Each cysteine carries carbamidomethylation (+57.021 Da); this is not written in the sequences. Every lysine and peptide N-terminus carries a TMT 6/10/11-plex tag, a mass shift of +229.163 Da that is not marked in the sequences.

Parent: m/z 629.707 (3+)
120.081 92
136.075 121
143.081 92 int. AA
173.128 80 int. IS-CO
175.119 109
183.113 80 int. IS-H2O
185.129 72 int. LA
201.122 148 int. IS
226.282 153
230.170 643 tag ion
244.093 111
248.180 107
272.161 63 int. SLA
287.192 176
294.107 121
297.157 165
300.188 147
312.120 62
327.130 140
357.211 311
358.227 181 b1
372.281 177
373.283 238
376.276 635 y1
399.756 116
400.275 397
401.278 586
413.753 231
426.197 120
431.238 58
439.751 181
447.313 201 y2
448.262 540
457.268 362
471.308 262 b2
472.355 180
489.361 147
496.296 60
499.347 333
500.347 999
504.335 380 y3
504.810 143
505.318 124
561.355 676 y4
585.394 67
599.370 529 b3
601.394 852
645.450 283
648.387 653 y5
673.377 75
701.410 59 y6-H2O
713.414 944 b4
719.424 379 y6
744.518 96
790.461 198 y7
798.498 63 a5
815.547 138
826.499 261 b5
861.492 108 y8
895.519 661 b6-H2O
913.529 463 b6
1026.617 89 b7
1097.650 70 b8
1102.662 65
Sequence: QLQNISLAAASGGAK
Chance of being right: 99%
PTMs: only the fixed ones
Chemical formula: C76[13C]8H145N21[15N]2O25
Monoisotopic mass: 1886.0991 Da
Intensity explained: 49%
Protein: Cytoplasmic dynein 1 heavy chain 1 (DYNC1H1, Q14204)

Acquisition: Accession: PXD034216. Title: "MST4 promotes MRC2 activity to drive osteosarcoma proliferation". Sample source (organism): Homo sapiens. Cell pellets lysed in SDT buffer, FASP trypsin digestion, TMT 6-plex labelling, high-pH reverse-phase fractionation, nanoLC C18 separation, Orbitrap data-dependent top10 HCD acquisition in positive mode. The sample: strain: SaOS-2; material: osteosarcoma cells; tmt mix: MST4 overexpression and empty vector control, three replicates each. The sample was digested using trypsin. Instrument: Orbitrap Fusion, HCD.